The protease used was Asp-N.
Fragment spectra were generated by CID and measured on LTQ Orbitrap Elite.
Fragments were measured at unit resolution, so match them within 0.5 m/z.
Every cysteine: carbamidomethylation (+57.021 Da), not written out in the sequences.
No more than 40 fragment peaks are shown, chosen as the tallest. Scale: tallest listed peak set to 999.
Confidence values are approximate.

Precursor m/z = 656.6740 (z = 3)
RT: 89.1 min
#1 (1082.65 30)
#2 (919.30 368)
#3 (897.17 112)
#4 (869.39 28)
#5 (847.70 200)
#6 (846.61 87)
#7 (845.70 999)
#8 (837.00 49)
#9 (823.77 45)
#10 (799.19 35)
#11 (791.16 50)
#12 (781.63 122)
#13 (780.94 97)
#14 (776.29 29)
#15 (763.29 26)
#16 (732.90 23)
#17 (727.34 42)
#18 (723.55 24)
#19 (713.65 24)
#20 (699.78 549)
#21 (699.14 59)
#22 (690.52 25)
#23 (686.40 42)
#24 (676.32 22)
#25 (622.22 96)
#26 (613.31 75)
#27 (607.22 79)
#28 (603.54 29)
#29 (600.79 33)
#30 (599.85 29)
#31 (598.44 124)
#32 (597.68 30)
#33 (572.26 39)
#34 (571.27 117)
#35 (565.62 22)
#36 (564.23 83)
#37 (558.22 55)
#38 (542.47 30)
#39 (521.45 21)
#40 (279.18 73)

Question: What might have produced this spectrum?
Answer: DGQKLQGAATAKEVYEFL - 99%

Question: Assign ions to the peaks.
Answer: 279.18 = y2; 571.27 = y4; 799.19 = y6; 542.47 = b5; 727.34 = b7; 869.39 = b9; 521.45 = b11++; 699.78 = b14++; 780.94 = b15++; 845.70 = b16++; 564.23 = b16+++; 919.30 = b17++; 572.26 = y4 M+1